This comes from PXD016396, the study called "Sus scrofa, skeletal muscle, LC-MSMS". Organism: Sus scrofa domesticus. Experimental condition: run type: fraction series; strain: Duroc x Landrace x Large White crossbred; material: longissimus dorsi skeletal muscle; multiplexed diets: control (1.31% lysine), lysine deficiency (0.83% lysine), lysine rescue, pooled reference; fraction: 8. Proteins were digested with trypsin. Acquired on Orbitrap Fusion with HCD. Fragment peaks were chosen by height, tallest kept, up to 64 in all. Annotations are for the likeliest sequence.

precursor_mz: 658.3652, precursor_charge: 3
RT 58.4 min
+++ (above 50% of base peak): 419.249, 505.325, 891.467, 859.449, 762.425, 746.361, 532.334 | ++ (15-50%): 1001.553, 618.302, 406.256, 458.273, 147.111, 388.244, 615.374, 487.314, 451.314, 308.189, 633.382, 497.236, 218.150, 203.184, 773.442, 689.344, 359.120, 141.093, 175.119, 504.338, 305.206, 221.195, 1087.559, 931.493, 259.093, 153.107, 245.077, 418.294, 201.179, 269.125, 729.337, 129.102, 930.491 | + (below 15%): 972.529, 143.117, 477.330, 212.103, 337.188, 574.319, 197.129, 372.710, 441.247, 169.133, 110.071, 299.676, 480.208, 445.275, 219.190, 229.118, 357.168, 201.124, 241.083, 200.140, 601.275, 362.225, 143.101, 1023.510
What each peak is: 175.119 y1, 458.273 y4, 618.302 y5, 746.361 y6, 859.449 y7, 972.529 y8, 1087.559 y9, 406.256 b1, 505.325 b2, 773.442 b5, 1001.553 b7, 441.247 y4-NH3, 601.275 y5-NH3, 729.337 y6-NH3, 487.314 b2-H2O, 477.330 a2, 269.125 int PNG, 497.236 int PNGLD
Top hit: [iTRAQ8plex]-TVPNGLDILQC[Carbamidomethyl]PVSR
Reliability: 0.99
Also possible: nothing close
Formula: C78[13C]7H145N24[15N]O26S; Monoisotopic mass: 1972.0719 Da; Precursor mass error: +1.0 ppm; Share of listed intensity explained: 37%; Bond coverage: 10 of 14; Neutral mass: 1972.074 Da; Residues the ladder does not order: P3-G5, P12-S14